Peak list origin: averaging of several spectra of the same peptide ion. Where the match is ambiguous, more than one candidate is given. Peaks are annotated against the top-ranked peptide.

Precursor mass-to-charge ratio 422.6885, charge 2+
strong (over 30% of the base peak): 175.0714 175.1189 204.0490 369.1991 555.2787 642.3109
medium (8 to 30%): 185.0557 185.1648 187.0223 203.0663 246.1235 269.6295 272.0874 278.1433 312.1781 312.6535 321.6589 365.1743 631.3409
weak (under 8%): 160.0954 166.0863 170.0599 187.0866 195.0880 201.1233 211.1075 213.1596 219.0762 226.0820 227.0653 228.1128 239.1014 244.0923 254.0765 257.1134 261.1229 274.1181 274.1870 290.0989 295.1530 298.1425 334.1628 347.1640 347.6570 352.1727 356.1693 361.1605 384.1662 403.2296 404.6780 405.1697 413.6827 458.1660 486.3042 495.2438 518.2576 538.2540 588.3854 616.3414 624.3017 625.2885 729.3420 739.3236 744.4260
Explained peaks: 175.12 -> y1 +R, 312.18 -> y2 +H, 369.20 -> y3 +G, 555.28 -> y4 +W, 278.14 -> y4²⁺, 642.31 -> y5 +S, 321.66 -> y5²⁺, 729.34 -> y6 +S, 365.17 -> y6²⁺, 203.07 -> b2 +DS, 290.10 -> b3 +S, 295.15 -> y2-NH3, 352.17 -> y3-NH3, 538.25 -> y4-NH3, 269.63 -> y4-NH3²⁺, 624.30 -> y5-H2O, 625.29 -> y5-NH3, 312.65 -> y5-H2O²⁺, 356.17 -> y6-H2O²⁺, 185.06 -> b2-H2O, 272.09 -> b3-H2O, 458.17 -> b4-H2O, 175.07 -> a2, 413.68 -> parent-H2O²⁺, 195.09 -> internal GH, 246.12 -> internal SW-CO, 274.12 -> internal SW
Top candidate: DSSWGHR (confidence 0.99)
Molecular formula: C35H49N13O12
Calculated mass: 843.3624 Da
Intensity explained: 72%

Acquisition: Taxonomy: Escherichia coli. The experiment used HCD for fragmentation.